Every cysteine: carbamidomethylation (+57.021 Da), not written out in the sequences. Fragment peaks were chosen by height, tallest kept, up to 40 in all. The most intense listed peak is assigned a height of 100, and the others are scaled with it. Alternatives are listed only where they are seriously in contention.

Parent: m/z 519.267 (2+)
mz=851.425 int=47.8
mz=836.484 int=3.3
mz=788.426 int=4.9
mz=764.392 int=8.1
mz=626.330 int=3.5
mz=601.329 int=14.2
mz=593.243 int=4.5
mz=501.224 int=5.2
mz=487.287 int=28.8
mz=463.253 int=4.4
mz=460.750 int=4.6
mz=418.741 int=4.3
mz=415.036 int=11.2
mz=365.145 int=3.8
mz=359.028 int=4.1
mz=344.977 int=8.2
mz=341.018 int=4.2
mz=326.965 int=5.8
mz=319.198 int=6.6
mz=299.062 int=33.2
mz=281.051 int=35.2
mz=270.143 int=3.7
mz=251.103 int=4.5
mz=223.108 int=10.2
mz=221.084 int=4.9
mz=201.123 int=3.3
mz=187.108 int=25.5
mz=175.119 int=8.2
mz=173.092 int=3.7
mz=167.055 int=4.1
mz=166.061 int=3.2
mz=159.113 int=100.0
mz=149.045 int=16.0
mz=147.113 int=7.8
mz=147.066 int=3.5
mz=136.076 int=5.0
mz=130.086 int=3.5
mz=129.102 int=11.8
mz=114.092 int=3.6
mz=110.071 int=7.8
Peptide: SVSYNPATAK
Conf.: confident
Chemical formula: C45H72N12O16 | Matched intensity: 61% | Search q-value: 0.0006 | Observed mass: 1036.519 Da
Fragment ions: 129.10 is y(1)-H2O, 130.09 is y(1)-NH3, 136.08 is immonium Y, 147.11 is y(1), 159.11 is a(2), 173.09 is int. AT, 187.11 is b(2), 201.12 is y(2)-NH3, 223.11 is int. SY-CO, 251.10 is int. SY, 270.14 is int. PAT, 319.20 is y(3), 365.15 is int. SYN, 487.29 is y(5), 601.33 is y(6), 764.39 is y(7), 851.43 is y(8)

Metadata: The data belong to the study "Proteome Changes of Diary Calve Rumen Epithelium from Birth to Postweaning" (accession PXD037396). Species of origin: Bos taurus. The study follows how the rumen epithelium of dairy calves changes in protein make-up from birth to after weaning. Male Holstein calves were sampled at day 0, 30, 60 and 90 of age, five per age. Their rumen epithelium was profiled by label-free shotgun proteomics. Sample details: strain: Holstein; material: rumen epithelium. The proteins were cleaved with trypsin. Recorded with HCD fragmentation (instrument: Q Exactive HF).